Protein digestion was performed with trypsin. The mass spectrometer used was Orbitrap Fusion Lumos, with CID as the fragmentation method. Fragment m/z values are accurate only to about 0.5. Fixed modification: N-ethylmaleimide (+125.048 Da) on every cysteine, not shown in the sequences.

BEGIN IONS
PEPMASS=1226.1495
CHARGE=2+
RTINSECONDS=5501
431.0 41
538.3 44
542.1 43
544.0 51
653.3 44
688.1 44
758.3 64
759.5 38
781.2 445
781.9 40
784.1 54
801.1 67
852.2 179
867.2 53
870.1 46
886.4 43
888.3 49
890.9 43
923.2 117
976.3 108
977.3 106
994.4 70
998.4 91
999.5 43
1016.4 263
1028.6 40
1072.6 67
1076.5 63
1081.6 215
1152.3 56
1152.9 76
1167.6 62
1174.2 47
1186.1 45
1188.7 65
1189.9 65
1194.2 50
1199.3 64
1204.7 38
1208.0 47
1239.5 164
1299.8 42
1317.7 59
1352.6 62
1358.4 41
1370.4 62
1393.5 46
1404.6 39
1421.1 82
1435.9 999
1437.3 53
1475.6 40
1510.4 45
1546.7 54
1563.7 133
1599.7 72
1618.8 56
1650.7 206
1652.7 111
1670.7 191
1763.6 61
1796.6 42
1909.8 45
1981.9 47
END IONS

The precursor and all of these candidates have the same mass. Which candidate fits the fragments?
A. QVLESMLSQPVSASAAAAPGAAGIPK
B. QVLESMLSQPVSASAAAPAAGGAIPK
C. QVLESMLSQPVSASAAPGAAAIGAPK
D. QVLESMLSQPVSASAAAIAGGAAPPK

QVLESMLSQPVSASAAAPAAGGAIPK, labeled B. b and y ions matched to peaks: 20 for A, 22 for B, 18 for C and 20 for D.

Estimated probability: 98%
Peak assignments: 542.1: y6; 688.1: b6; 781.2: y9; 784.1: b7-NH3; 801.1: b7; 852.2: y10; 888.3: b8; 923.2: y11; 976.3: y12-H2O; 994.4: y12; 998.4: b9-H2O; 1016.4: b9; 1081.6: y13; 1239.5: y15; 1352.6: b13-H2O; 1370.4: b13; 1435.9: y17; 1546.7: y18-NH3; 1563.7: y18; 1599.7: b16; 1650.7: y19; 1652.7: b17-H2O; 1670.7: b17; 1909.8: b20; 1981.9: y22